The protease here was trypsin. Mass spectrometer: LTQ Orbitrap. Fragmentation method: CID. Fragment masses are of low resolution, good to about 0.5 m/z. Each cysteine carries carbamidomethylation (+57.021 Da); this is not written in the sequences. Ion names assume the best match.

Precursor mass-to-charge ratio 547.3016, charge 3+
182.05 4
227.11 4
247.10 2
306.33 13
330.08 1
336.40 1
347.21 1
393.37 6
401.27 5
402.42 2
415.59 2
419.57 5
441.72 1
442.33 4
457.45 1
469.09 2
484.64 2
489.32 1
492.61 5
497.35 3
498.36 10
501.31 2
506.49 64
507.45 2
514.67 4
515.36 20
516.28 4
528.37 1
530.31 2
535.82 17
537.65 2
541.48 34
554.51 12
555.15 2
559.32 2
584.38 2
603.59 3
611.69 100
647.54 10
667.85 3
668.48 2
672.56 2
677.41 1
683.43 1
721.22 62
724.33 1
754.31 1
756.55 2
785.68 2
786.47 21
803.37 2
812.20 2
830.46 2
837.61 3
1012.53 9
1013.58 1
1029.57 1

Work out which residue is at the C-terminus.
R, that is, arginine.

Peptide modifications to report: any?
No, nothing to report.

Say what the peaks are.
611.69 is y5, 506.49 is b9-H2O(2+), 721.22 is y12(2+), 541.48 is parent-H2O(3+), 786.47 is b7-NH3, 515.36 is b9(2+) or b5-H2O, 306.33 is y5(2+), 554.51 is y9(2+), 647.54 is y11(2+), 1012.53 is b9-NH3, 393.37 is b7-H2O(2+), 419.57 is y7(2+), 514.67 is y4, 837.61 is y7, 756.55 is y13(2+), 1013.58 is b9-NH3 iso1

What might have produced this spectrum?
QAFADRNPEPILLR 0.99

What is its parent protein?
Dihydropteroate synthase (LNN31_14565, A0ABY6HBW7, Acetobacterium wieringae), residues 20 to 33; it is shared, with other genes numbering 2.